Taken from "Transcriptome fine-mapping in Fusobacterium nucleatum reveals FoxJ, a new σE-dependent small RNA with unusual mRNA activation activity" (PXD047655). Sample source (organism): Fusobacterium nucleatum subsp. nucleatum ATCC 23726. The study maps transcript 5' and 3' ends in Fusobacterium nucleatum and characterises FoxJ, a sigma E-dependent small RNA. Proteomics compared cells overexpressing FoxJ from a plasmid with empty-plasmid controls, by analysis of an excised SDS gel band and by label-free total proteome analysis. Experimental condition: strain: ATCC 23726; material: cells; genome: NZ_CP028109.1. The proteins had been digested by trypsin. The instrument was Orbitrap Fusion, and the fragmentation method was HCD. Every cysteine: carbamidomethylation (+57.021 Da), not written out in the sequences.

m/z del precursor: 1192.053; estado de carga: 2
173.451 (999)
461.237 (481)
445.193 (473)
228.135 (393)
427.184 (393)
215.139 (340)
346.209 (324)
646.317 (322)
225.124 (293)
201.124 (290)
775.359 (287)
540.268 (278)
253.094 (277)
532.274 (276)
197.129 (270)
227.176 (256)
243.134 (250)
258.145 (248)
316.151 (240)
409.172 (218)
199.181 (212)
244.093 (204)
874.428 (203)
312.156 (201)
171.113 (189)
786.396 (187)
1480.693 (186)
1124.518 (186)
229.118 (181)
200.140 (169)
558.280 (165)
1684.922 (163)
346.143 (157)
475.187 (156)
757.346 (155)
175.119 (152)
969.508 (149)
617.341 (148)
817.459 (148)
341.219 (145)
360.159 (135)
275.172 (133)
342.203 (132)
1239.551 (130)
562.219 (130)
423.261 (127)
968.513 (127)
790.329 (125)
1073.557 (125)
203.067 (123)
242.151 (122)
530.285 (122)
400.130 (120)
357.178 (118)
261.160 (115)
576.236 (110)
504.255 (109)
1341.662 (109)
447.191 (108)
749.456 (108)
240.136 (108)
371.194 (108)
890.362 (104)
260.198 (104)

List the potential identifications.
EISDIMDVIQDSYVENAN[+0.9840]AQK (0.99)

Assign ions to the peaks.
275.172	y2
346.209	y3
461.237	y4
532.274	y5
646.317	y6
775.359	y7
874.428	y8
1124.518	y10
1239.551	y11
1480.693	y13
243.134	b2
445.193	b4
558.280	b5
258.145	y2-NH3
757.346	y7-H2O
225.124	b2-H2O
312.156	b3-H2O
427.184	b4-H2O
540.268	b5-H2O
215.139	a2
530.285	a5
201.124	internal-IS
203.067	internal-SD
229.118	internal-DI
242.151	internal-IQ
244.093	internal-QD
316.151	internal-ISD
341.219	internal-VIQ
346.143	internal-MDV
357.178	internal-IQD
360.159	internal-DIM
447.191	internal-SDIM
475.187	internal-DIMD

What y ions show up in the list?
y2, y3, y4, y5, y6, y7, y8, y10, y11 and y13.

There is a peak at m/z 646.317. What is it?
The ion y6 gives the peak at m/z 646.317; it corresponds to the last 6 residues (NANAQK), charge 1+.